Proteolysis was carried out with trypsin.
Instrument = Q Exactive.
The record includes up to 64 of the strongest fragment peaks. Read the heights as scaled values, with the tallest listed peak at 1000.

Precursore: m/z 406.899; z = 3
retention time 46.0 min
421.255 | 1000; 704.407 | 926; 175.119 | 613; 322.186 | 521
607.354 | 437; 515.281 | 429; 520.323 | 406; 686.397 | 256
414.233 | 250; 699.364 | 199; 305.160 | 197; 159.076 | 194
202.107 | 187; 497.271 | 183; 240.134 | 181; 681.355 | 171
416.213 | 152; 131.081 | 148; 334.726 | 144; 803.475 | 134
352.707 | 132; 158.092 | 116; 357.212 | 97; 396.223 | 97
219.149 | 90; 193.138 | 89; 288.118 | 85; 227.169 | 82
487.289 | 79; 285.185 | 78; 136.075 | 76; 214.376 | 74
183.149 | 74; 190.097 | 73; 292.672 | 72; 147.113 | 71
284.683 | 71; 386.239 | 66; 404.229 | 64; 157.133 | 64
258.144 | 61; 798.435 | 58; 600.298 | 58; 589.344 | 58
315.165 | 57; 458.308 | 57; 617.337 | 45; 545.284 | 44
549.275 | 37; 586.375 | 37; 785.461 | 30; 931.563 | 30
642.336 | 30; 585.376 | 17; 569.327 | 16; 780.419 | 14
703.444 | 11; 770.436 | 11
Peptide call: TGQ(deam)KVPSVVFR, almost certain
Explained intensity: 79%; Bond coverage: 9 of 10; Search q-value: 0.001; Measured neutral mass: 1217.675 Da
What each peak is:
175.12	y1
322.19	y2
421.26	y3
520.32	y4
607.35	y5
704.41	y6
352.71	y6++
803.48	y7
931.56	y8
159.08	b2
288.12	b3
416.21	b4
515.28	b5
258.14	b5++
699.36	b7
798.44	b8
158.09	y1-NH3
305.16	y2-NH3
404.23	y3-NH3
589.34	y5-H2O
686.40	y6-H2O
785.46	y7-H2O
497.27	b5-H2O
681.36	b7-H2O
780.42	b8-H2O
131.08	a2
487.29	a5
770.44	a8
315.17	int GQ(deam)K
357.21	int Q(deam)KV
414.23	int GQ(deam)KV